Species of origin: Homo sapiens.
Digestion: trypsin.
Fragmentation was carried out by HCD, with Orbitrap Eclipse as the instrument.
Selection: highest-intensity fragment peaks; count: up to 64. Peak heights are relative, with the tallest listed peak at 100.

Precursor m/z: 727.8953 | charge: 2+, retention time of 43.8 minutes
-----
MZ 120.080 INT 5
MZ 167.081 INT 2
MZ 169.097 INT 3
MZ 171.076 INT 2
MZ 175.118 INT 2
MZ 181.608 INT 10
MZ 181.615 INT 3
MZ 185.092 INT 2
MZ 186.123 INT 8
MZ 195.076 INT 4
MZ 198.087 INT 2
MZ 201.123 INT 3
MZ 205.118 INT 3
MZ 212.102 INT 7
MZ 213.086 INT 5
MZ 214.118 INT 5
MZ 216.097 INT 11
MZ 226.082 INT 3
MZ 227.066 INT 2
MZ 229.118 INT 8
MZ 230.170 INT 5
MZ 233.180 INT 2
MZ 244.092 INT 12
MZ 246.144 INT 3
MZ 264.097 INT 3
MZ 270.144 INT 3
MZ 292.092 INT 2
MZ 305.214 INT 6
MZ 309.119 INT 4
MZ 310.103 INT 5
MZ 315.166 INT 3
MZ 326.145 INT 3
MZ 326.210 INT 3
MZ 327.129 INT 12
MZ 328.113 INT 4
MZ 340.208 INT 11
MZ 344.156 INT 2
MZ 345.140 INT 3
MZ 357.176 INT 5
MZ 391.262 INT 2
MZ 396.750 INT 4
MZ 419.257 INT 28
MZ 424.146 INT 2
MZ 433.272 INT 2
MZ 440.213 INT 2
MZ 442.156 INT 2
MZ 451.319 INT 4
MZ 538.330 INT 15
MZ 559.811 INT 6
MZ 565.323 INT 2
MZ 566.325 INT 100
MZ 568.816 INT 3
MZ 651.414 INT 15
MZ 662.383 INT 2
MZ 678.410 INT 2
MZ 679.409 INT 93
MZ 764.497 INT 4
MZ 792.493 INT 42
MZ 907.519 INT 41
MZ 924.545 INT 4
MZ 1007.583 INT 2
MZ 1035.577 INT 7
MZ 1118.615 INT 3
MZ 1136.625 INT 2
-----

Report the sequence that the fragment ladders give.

The precursor sits at m/z 727.8953 with charge 2+, so the neutral mass is 1453.776 Da.

b ions in order from the N-terminus, measured from a proton (1.007):
b1 419.257: +418.250 = N with the terminal +304.21
b2 566.325: +147.068 = F
b3 679.409: +113.084 = L/I
b4 792.493: +113.084 = L/I
b5 907.519: +115.026 = D
b6 1035.577: +128.058 = Q
b7 1136.625: +101.048 = T
Interval from the last b ion to the full peptide (MH+ less H2O): 300.15 = a gap that this step does not resolve

Putting the steps together: [TMTpro]-NFLLDQT[gap 300.15]. This is not a full sequence. I and L are not distinguished.

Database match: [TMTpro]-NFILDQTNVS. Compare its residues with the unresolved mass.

NVS weighs 300.143, for the gap of 300.15.
Its calculated mass is 1453.774 Da, and the precursor gives 1453.776.

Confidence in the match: confident, 99%
Fragment matches: b2 566.325, b3 679.409, b4 792.493, b5 907.519, b1 419.257, a2 538.330, a3 651.414, DQT-H2O internal 327.129, DQ internal 244.092, TN internal 216.097, NV-CO internal 186.123, LD internal 229.118, b6 1035.577, intact tag 305.214, imm F 120.080, NV internal 214.118, LDQ internal 357.176, a4 764.497, DQT internal 345.140, b7-H2O 1118.615, TNV internal 315.166, y2 205.118, LD-CO internal 201.123, QTN-H2O internal 326.145, TN-H2O internal 198.087, a6 1007.583, QTN internal 344.156, a1 391.262, b3-NH3 662.383, b7 1136.625